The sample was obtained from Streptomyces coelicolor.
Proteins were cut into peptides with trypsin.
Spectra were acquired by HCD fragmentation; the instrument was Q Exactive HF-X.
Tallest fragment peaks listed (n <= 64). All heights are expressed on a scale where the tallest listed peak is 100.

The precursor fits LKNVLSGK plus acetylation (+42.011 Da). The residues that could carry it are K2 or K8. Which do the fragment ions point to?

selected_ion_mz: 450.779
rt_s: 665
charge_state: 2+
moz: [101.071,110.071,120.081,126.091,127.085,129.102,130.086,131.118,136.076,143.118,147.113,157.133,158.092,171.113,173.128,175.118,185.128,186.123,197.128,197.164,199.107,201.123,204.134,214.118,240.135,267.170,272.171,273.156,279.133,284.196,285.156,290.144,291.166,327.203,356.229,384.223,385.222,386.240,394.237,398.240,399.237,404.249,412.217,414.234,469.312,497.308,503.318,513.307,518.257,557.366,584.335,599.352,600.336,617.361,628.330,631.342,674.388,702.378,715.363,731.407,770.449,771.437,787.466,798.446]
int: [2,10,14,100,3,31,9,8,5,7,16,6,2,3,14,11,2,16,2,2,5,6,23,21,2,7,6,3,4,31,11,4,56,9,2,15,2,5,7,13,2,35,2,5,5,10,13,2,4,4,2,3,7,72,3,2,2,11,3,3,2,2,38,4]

Modified at K2: LK[+42.0106]NVLSGK. Putting the modification on K2 matches y3 at 291.166, y4 at 404.249 and y6 at 617.361; putting it on K8 does not.

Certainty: firm
Peak labels:
* 126.091 = imm. K(ac)-NH3
* 129.102 = y1-H2O
* 130.086 = y1-NH3
* 143.118 = imm. K(ac)
* 147.113 = y1
* 173.128 = int. LS-CO
* 186.123 = y2-H2O
* 201.123 = int. LS
* 204.134 = y2
* 214.118 = int. NV
* 267.170 = b2-NH3
* 273.156 = y3-H2O
* 284.196 = b2
* 285.156 = int. K[+42.0106]N
* 291.166 = y3
* 327.203 = int. NVL
* 384.223 = int. K[+42.0106]NV
* 386.240 = y4-H2O
* 394.237 = y7++
* 398.240 = b3
* 404.249 = y4
* 414.234 = int. NVLS
* 469.312 = a4
* 497.308 = b4
* 503.318 = y5
* 599.352 = y6-H2O
* 600.336 = y6-NH3
* 617.361 = y6
* 787.466 = y7